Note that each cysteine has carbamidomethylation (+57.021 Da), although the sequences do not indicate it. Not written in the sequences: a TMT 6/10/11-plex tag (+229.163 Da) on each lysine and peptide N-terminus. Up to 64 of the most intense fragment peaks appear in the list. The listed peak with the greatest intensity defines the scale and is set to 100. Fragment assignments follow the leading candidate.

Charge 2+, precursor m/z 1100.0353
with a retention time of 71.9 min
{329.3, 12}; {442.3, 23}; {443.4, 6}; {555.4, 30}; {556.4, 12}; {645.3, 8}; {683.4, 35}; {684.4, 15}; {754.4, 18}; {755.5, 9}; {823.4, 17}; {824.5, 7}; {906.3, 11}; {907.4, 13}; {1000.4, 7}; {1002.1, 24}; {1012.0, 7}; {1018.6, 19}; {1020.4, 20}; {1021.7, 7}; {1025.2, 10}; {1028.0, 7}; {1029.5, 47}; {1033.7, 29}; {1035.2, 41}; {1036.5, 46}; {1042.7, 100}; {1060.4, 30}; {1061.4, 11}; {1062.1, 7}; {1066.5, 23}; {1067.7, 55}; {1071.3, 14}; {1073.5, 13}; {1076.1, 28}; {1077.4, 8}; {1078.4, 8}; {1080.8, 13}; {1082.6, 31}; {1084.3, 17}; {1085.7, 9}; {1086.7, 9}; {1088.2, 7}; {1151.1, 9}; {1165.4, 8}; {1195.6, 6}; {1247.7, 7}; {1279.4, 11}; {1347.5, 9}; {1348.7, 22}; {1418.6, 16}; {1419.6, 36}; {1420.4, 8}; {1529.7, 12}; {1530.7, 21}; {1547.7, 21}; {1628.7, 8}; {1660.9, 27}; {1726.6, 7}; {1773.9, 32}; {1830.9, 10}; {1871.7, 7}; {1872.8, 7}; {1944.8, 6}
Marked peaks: [(645.3, "y(6)"), (906.3, "y(8)"), (329.3, "b(1)"), (442.3, "b(2)"), (555.4, "b(3)"), (683.4, "b(4)"), (754.4, "b(5)"), (1347.5, "y(12)-H3PO4"), (1418.6, "y(13)-H3PO4"), (823.4, "b(6)-H3PO4"), (1066.5, "b(8)-H3PO4"), (1195.6, "b(9)-H3PO4"), (1021.7, "a(7)"), (443.4, "b(2) M+1"), (556.4, "b(3) M+1"), (684.4, "b(4) M+1"), (755.5, "b(5) M+1"), (824.5, "b(6)-H3PO4 M+1")]
Potential peptides:
- VLLQAS(ph)QDENFGNTTPR (confident, 99%)
Intensity explained: 23%; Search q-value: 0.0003; From protein: Nuclear pore complex protein Nup107 (NUP107, P57740); Species: Homo sapiens; Precursor neutral mass: 2198.056 Da

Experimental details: organism=Homo sapiens. Sample conditions: strain: HEK293T; material: cells; extract: phosphopeptide enrichment (Fe-NTA); fraction: 5. Proteins were proteolysed with trypsin. Instrument: Orbitrap Fusion Lumos; fragmentation: CID. Low-resolution MS/MS; allow 0.5 m/z on fragment masses.